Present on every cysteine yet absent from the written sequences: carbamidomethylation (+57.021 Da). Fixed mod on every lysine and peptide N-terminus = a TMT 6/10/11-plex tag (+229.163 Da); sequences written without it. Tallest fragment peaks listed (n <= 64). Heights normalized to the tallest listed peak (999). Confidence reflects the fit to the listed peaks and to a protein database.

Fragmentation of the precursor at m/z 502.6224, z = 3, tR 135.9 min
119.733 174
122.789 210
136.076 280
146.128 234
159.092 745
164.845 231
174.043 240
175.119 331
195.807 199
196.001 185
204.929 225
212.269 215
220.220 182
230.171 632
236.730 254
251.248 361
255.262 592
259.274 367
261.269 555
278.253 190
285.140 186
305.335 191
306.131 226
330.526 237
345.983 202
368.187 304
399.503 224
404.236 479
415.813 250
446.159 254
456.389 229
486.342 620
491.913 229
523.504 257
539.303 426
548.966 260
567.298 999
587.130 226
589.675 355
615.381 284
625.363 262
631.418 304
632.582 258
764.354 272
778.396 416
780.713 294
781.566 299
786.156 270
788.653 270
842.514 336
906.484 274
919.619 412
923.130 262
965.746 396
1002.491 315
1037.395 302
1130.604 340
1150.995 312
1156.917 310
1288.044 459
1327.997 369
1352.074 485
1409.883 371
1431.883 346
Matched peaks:
| m/z | ion |
|---|---|
| 175.119 | y1 +R |
| 486.342 | y4 +LVV |
| 615.381 | y5 +E |
| 842.514 | y7 +NL |
| 404.236 | b2 +SS |
| 567.298 | b3 +Y |
| 778.396 | b5 +PN |
| 539.303 | a3 |
| 136.076 | immonium Y |
| 230.171 | intact tag |
Best hit: SSYPNLELVVR - near certain
Elemental formula: C65[13C]4H113N16[15N]O20 | Precursor mass error: +0.1 ppm | From protein: Niemann-Pick C2 protein (MGAL_10B001793, A0A8B6F0S7) | Measured neutral mass: 1504.845 Da

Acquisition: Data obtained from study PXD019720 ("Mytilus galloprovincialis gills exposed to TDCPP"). Biological source: Mytilus galloprovincialis. Experimental condition: run type: fraction series; material: gills; mixed conditions: control, solvent control (acetone) and TDCPP 10 µg/L at 7 and 28 days; extract: high pH reversed-phase peptide fraction; fraction: fraction 4. The protein sample was treated with trypsin for digestion. Measurements were performed with LTQ Orbitrap Elite as the instrument.